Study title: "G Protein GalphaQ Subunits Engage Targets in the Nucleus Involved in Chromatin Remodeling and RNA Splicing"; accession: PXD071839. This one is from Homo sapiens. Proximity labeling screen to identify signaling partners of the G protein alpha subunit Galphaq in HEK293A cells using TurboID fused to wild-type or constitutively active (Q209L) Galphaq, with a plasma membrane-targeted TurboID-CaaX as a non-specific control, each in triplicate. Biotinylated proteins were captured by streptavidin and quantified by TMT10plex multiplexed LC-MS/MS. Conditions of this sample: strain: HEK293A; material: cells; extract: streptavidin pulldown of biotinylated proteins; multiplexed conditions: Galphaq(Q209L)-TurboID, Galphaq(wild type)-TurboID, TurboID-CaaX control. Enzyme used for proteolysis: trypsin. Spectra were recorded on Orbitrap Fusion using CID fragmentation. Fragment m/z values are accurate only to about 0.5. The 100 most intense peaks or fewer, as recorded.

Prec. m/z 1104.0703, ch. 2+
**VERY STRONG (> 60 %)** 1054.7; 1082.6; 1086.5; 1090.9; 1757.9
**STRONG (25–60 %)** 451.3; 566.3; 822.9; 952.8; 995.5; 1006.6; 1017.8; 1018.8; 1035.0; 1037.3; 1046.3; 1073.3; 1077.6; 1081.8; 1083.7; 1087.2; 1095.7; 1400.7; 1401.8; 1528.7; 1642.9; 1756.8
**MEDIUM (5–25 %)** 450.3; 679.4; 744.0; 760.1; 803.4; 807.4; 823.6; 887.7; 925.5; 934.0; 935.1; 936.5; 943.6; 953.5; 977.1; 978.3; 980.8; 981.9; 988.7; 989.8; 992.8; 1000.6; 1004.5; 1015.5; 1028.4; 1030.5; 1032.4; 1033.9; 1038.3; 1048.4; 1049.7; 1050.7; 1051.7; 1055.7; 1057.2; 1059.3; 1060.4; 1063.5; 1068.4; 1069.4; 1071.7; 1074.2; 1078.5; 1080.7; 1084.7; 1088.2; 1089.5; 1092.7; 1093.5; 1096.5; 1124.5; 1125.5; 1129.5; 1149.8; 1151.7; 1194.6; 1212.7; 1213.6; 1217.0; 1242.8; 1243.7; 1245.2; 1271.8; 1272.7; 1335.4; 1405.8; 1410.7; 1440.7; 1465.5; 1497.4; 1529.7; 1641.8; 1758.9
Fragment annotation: 451.3: y1, 1756.8: b11, 1017.8: y11(2+), 995.5: b5, 1400.7: b8, 566.3: y2, 1401.8: b8+i, 1528.7: b9, 1642.9: b10+i, 1124.5: b6, 1529.7: b9+i, 1641.8: b10, 1125.5: b6+i, 807.4: y4, 887.7: y9(2+), 1212.7: y7, 936.5: y5, 679.4: y3, 1213.6: y7+i
Peptide: [+42.0106]-MEMEK[+304.2071]EFEQIDK[+304.2071] - near certain, 99%
Molecular formula: C84[13C]14H157N17[15N]4O31S2
Precursor error: +5.1 ppm
Intensity explained: 20%
Bond coverage: 9 of 11
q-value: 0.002
Taxon: Homo sapiens
Observed mass: 2206.126 Da